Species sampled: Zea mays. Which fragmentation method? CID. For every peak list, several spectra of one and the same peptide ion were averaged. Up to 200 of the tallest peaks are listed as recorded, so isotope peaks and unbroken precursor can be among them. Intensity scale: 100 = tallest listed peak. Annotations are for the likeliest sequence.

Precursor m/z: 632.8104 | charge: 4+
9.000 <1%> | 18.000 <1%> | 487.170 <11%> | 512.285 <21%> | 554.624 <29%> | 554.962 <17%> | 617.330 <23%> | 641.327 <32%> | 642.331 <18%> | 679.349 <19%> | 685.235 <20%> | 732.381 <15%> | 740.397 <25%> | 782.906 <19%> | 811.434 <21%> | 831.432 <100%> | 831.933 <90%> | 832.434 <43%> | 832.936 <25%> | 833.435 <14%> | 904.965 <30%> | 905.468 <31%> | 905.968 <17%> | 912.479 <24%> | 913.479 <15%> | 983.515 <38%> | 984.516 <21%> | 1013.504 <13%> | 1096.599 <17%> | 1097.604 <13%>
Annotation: 512.285 = y4, 641.327 = y5 +E, 740.397 = y6 +V, 811.434 = y7 +A, 912.479 = y8 +T, 983.515 = y9 +A, 1096.599 = y10 +I, 617.330 = y11 2+ +H, 732.381 = y13 2+ +VM, 782.906 = y14 2+ +T, 831.432 = y15 2+ +P, 554.624 = y15 3+, 904.965 = y16 2+ +F, 487.170 = b5-NH3, 679.349 = internal-PTVMHI, 554.962 = y15 3+ isotope, 642.331 = y5 isotope, 831.933 = y15 2+ isotope, 832.434 = y15 2+ 2nd isotope, 832.936 = y15 2+ 3rd isotope, 905.468 = y16 2+ isotope, 905.968 = y16 2+ 2nd isotope, 913.479 = y8 isotope, 984.516 = y9 isotope, 1097.604 = y10 isotope
Matches:
#1 SQSSNDTFPTVMHIATAVEIHSR	almost certain, 99%
PTMs: none
Molecular formula: C107H170N32O37S
Calculated monoisotopic mass: 2527.2125 Da
Share of listed intensity explained: 94%